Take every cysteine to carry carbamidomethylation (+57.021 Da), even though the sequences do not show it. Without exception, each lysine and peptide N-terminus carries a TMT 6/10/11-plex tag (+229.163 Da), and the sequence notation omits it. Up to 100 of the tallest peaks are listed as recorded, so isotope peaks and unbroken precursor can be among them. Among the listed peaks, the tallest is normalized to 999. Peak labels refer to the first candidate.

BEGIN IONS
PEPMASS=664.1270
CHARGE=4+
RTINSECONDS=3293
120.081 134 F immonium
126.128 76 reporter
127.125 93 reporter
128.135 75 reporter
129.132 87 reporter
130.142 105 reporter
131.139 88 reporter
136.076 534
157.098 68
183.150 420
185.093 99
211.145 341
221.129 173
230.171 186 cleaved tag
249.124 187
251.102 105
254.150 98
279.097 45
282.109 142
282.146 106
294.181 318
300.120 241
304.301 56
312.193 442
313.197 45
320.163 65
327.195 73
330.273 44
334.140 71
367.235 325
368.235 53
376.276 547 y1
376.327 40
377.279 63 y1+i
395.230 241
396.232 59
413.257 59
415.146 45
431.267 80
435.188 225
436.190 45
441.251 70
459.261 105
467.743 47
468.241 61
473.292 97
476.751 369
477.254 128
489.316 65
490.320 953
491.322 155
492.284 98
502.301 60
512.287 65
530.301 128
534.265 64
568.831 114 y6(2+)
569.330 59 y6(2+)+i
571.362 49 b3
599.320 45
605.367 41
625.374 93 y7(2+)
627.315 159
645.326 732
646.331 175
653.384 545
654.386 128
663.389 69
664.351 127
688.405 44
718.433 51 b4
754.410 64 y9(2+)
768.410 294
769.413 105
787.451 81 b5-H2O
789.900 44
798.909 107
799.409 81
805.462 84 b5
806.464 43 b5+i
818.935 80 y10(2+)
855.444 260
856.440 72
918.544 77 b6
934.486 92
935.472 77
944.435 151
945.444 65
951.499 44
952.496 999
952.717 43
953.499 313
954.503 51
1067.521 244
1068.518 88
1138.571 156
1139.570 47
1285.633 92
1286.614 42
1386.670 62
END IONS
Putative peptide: DLLFSIVEEELGKDCAK
Estimated confidence: very likely
Mods: only the fixed ones | Monoisotopic mass: 2652.4653 Da | Precursor error: +5.1 ppm | Explained intensity: 15% | Measured neutral mass: 2652.479 Da | Residues the ladder does not order: D1-L3, G12-A16

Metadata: The origin of the sample is Rattus norvegicus. The sample: material: adenohypophysis; multiplexed conditions: negative control and GnRH (gonadorelin) treated. enzyme=trypsin. Setup: Q Exactive HF, HCD.